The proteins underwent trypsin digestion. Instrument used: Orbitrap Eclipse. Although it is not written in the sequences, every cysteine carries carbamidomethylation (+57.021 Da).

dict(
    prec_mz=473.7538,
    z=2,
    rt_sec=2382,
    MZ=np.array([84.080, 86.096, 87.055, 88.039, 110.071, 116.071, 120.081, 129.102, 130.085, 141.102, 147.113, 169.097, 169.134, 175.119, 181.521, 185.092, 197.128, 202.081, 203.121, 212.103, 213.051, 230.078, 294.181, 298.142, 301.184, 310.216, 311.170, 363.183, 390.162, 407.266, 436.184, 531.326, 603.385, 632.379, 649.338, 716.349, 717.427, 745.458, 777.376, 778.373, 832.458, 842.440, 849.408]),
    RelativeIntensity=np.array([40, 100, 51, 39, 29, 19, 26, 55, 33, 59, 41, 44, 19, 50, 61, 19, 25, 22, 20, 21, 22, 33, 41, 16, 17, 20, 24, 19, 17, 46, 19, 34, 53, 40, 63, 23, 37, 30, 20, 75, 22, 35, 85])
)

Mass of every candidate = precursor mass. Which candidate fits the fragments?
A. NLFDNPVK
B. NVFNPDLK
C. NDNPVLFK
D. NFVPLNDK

Chosen: C (NDNPVLFK).

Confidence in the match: 99%
Marked peaks: 84.080 (Imm-K-17) | 86.096 (Imm-L/I) | 87.055 (a1) | 88.039 (Imm-D) | 120.081 (Imm-F) | 129.102 (y1-18) | 130.085 (y1-17) | 147.113 (y1) | 202.081 (a2) | 213.051 (b2-17) | 230.078 (b2) | 294.181 (y2) | 311.170 (int NPV) | 407.266 (y3) | 603.385 (y5) | 717.427 (y6) | 832.458 (y7)